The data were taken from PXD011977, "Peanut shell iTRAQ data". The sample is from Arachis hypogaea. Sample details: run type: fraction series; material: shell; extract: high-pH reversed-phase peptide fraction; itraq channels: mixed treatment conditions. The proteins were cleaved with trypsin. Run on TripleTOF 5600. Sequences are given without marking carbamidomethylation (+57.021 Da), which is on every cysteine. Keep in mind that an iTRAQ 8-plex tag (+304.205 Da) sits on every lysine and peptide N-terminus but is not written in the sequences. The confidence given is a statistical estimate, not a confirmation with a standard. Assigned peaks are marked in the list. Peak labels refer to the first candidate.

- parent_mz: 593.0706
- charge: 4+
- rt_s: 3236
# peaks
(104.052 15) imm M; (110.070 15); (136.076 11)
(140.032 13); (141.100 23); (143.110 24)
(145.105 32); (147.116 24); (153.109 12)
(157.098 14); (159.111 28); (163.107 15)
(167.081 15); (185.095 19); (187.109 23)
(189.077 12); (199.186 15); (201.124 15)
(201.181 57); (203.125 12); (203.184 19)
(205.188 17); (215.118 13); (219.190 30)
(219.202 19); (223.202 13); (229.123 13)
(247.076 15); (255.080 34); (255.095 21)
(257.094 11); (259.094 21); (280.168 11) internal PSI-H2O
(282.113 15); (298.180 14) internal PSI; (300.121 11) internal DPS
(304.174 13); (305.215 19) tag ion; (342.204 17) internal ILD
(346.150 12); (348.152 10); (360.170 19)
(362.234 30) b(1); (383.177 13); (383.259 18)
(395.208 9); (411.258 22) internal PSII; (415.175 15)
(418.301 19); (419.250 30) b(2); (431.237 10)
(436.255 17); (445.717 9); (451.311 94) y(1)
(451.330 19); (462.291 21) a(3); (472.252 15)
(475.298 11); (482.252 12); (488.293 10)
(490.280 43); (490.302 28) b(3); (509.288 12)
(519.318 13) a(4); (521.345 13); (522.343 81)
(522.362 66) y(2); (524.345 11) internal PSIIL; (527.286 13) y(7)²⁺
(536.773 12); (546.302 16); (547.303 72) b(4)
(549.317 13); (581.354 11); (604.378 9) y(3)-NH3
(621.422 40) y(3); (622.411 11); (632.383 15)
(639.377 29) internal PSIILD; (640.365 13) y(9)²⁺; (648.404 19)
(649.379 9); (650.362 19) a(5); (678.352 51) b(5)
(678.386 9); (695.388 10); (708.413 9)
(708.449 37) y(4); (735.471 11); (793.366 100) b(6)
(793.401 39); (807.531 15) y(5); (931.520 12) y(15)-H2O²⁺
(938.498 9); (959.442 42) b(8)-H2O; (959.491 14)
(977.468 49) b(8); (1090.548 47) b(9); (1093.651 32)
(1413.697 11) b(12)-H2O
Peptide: GGAGMDPSIILDMVSVAK
Confidence: firm
Modifications: only the fixed ones
Precursor error: -17.8 ppm
Share of listed intensity explained: 44%
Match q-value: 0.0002
Source protein: Ribosomal RNA-processing protein 42 (Ahy_A10g046931, A0A445B0Y8)
Protein's organism: Arachis hypogaea
Measured neutral mass: 2368.253 Da
Residues whose order the peaks leave open: P7-S8, D12-M13